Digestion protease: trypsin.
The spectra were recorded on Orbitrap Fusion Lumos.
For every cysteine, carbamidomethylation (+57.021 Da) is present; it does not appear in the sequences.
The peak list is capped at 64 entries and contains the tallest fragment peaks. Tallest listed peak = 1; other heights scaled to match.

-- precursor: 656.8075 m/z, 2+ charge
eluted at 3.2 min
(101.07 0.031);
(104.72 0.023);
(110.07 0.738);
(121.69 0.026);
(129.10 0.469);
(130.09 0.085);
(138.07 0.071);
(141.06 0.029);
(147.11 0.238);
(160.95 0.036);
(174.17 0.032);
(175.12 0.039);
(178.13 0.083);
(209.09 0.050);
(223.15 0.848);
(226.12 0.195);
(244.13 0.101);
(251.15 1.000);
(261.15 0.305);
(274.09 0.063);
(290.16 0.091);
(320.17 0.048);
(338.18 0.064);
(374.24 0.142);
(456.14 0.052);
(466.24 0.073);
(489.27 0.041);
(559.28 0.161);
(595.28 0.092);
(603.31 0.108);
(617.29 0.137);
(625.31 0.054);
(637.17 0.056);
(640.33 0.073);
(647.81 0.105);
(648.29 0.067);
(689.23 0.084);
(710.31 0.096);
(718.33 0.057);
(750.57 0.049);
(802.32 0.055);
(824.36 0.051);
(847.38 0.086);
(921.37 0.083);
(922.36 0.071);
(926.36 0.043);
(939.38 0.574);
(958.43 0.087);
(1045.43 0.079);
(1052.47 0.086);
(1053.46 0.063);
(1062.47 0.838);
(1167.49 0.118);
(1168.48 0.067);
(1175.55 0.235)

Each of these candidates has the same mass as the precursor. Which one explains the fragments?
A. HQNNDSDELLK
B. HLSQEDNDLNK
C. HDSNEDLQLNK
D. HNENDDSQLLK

Answer: B

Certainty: very high
Assigned peaks: 147.11 = y1 | 261.15 = y2 | 374.24 = y3 | 489.27 = y4 | 603.31 = y5 | 718.33 = y6 | 847.38 = y7 | 1062.47 = y9 | 1175.55 = y10 | 251.15 = b2 | 338.18 = b3 | 466.24 = b4 | 595.28 = b5 | 710.31 = b6 | 824.36 = b7 | 939.38 = b8 | 1052.47 = b9 | 129.10 = y1-H2O | 130.09 = y1-NH3 | 244.13 = y2-NH3 | 1045.43 = y9-NH3 | 320.17 = b3-H2O | 921.37 = b8-H2O | 922.36 = b8-NH3 | 223.15 = a2 | 647.81 = p-H2O++ | 648.29 = p-NH3++ | 101.07 = immonium Q | 110.07 = immonium H